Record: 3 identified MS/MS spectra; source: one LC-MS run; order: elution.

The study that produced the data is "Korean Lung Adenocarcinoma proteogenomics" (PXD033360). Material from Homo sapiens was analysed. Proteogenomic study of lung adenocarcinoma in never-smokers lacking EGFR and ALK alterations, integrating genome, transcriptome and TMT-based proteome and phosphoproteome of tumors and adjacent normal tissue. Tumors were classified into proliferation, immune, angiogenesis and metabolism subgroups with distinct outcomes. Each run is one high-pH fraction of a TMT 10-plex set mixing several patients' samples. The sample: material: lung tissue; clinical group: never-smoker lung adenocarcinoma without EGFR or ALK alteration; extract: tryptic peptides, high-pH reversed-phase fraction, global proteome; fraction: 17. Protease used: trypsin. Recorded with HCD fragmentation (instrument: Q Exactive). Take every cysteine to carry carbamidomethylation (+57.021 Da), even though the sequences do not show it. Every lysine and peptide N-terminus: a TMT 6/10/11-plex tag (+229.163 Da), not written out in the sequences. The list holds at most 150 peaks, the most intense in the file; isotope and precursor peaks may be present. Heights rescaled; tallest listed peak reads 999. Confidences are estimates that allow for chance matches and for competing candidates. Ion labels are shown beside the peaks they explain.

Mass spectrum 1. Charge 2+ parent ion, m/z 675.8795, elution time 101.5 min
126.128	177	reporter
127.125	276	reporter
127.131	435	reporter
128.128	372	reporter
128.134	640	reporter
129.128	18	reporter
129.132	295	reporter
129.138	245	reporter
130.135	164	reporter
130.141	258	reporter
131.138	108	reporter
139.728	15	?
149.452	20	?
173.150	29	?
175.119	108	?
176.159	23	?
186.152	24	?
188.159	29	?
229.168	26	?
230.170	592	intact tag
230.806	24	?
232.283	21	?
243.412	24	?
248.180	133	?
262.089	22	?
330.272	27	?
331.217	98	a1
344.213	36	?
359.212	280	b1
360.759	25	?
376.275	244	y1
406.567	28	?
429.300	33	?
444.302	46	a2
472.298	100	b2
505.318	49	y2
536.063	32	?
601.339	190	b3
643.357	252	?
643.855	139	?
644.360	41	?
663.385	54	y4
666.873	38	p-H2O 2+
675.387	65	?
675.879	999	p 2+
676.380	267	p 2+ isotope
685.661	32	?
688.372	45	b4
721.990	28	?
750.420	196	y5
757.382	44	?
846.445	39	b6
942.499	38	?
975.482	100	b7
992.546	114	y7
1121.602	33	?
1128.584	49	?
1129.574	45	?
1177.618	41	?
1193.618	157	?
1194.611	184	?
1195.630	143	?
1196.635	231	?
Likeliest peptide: ELESSAEK, high
Elemental formula: C52[13C]8H101N11[15N]2O21
Precursor error: +0.0 ppm
Explained intensity: 75%

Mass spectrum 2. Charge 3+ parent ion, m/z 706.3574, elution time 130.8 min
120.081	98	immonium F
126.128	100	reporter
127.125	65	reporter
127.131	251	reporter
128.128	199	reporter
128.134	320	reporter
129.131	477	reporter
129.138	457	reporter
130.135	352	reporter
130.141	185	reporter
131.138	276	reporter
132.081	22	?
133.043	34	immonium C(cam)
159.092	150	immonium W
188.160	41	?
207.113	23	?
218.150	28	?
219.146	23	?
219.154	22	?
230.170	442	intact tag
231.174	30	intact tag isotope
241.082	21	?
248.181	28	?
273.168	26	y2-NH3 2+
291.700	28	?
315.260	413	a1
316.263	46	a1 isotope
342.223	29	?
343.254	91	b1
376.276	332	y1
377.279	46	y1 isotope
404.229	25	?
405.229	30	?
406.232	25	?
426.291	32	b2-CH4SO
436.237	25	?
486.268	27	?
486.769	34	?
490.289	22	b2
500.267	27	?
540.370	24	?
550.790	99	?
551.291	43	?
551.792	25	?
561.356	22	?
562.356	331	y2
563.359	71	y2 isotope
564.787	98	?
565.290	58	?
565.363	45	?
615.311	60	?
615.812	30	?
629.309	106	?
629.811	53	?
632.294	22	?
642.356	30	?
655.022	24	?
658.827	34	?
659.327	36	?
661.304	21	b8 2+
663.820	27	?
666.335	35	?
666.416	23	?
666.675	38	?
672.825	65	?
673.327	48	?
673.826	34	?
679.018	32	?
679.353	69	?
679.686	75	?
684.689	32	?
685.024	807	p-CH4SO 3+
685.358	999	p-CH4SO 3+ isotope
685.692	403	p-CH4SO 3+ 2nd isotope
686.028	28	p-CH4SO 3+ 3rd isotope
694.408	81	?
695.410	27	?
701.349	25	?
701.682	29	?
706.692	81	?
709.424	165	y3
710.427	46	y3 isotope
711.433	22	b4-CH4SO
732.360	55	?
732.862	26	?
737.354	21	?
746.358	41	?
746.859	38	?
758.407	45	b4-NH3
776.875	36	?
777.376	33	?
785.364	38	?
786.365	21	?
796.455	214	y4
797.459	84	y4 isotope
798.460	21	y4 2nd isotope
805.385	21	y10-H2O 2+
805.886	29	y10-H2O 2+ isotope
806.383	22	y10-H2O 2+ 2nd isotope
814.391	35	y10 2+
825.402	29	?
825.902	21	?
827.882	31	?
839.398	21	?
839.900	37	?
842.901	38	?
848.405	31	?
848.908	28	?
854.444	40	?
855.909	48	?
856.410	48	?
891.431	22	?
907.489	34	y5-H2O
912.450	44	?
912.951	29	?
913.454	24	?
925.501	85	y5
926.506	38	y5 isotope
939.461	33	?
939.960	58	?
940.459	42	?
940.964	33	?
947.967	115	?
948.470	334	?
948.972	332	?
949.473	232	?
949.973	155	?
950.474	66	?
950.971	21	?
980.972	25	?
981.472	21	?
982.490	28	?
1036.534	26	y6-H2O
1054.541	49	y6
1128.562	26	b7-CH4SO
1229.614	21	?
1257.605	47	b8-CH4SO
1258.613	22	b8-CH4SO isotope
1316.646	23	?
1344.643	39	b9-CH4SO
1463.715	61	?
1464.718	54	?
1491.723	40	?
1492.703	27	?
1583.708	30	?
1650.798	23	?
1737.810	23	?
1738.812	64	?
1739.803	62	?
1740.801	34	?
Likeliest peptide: IM[Oxidation]RECQEESFWK, high
Elemental formula: C87[13C]8H147N21[15N]2O27S2
Precursor error: +0.8 ppm
Explained intensity: 63%

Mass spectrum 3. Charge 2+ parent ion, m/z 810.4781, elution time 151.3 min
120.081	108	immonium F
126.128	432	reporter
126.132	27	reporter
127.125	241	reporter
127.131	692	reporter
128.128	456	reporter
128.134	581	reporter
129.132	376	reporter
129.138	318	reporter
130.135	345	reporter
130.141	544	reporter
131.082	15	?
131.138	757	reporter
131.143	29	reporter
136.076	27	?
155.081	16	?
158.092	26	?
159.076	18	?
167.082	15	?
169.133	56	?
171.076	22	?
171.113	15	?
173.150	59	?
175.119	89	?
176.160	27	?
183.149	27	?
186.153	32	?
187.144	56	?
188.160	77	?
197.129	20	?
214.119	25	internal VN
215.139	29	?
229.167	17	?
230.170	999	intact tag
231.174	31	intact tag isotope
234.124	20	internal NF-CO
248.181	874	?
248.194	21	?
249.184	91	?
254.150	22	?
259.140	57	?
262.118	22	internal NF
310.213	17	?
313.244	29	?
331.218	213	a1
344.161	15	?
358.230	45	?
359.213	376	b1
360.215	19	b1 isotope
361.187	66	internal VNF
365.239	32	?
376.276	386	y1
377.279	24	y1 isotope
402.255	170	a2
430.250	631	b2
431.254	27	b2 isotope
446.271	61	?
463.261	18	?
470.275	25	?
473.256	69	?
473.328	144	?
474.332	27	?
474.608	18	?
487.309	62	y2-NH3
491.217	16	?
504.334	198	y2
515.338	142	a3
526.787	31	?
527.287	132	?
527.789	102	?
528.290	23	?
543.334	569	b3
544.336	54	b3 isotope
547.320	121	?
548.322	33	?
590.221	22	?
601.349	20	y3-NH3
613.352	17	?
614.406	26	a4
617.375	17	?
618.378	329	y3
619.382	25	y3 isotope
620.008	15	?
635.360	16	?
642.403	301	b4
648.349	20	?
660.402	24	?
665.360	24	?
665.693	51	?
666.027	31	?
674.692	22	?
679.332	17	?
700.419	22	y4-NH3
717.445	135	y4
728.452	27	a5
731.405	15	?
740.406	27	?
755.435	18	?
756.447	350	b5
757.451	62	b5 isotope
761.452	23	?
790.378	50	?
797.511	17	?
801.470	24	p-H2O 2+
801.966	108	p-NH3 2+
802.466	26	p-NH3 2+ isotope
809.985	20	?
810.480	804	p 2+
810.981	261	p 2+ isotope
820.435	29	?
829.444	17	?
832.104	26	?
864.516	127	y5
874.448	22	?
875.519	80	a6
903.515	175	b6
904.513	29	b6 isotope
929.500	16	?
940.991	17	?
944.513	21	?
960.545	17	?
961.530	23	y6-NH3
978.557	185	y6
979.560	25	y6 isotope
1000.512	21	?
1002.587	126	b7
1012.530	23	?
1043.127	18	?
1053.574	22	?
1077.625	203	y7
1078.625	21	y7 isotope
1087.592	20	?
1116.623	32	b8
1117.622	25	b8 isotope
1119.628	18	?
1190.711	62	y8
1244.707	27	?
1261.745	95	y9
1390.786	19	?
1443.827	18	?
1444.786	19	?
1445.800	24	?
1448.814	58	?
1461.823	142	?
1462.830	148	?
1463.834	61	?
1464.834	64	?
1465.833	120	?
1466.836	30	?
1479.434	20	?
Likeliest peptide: EAIVNFVNQK, high
Elemental formula: C68[13C]8H124N16[15N]2O20
Precursor error: -2.0 ppm
Explained intensity: 75%